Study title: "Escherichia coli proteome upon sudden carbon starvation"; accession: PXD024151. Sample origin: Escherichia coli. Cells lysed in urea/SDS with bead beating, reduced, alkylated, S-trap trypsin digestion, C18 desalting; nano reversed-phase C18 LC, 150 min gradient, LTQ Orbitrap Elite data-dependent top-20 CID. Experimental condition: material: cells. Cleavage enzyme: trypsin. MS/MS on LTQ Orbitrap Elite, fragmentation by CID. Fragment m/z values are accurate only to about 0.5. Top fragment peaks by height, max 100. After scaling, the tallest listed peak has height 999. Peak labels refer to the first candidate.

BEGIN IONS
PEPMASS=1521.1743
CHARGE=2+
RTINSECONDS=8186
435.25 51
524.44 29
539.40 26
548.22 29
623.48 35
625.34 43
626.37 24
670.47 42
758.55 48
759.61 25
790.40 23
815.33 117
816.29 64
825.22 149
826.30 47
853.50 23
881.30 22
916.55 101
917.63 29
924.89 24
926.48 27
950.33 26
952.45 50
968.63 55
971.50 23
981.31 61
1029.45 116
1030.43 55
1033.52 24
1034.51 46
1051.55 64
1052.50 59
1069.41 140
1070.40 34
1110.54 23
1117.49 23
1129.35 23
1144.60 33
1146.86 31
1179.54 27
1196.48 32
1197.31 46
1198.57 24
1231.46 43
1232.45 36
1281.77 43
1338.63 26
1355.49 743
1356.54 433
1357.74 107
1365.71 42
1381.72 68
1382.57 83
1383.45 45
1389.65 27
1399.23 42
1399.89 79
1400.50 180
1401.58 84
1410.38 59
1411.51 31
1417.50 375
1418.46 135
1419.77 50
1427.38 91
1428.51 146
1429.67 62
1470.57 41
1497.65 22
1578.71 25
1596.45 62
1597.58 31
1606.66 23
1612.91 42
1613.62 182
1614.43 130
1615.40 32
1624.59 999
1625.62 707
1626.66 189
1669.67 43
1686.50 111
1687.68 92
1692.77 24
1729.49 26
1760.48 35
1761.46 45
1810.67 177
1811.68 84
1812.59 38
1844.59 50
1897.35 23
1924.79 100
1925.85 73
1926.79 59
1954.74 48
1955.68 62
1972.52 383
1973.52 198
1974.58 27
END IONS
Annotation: {"y7": 825.22, "y9": 981.31, "y11": 1197.31, "y13": 1427.38, "y15": 1613.62, "y16": 1760.48, "y18": 1972.52, "b8": 881.30, "b10": 1069.41, "b13": 1428.51, "b17": 1844.59, "y18-H2O": 1954.74, "b9-H2O": 950.33, "b14-H2O": 1497.65, "a13": 1400.50, "y7 iso1": 826.30, "b10 iso1": 1070.40, "b13 iso1": 1429.67, "y15 iso1": 1614.43, "y16 iso1": 1761.46, "y18 iso1": 1973.52}
Best hit: ELLLSNPNSTPDFSVDDSEGVAETNEDF
Reliability: 99%
Modified residues: none | Mass error: +1.0 ppm | Matched intensity: 23% | Backbone bonds with an ion: 8 of 27 | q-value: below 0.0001 | Protein match: Protein RecA (recA, P0A7G8) | Position in protein: 326-353 | Species: Escherichia coli | Order not fixed by the main ion series: E1-N8, S9-T10, P11-D12, S14-V15, S18-E19, G20-V21, A22-F28